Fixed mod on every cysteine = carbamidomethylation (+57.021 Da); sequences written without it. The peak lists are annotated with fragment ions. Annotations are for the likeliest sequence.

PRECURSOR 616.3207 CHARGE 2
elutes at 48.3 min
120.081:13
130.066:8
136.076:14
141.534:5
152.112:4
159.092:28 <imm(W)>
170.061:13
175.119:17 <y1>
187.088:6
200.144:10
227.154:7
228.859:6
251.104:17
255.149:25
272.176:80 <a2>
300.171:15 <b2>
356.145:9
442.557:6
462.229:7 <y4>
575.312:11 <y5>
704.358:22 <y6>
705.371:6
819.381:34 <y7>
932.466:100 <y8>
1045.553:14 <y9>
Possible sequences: {"WIIDELTGER": 0.99}
Modifications: none
Calculated mass: 1230.6245 Da
Share of listed intensity explained: 69%
Cleavages seen: 7 of 9
Protein match: Ricin B, lectin domain, Glycoside hydrolase (OLEA9_A045897, A0A8S0R3V0)
Location: 30-39
Taxon: Olea europaea
Observed mass: 1230.627 Da
Order taken from the database: T7-E9

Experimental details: organism=Olea europaea subsp. europaea. The study develops a workflow to analyse proteins and metabolites secreted by olive embryogenic cultures into their liquid conditioned medium, to explore factors affecting somatic embryogenesis competence. Secreted proteins were concentrated by lyophilization, precipitated, and identified by LC-MS/MS, while metabolites were profiled by NMR against fresh control medium. Conditions of this sample: strain: cultivar Galega vulgar, embryogenic line; material: conditioned culture medium (secretome). Peptides were produced with trypsin as the protease. The mass spectrometer was Orbitrap Exploris 240.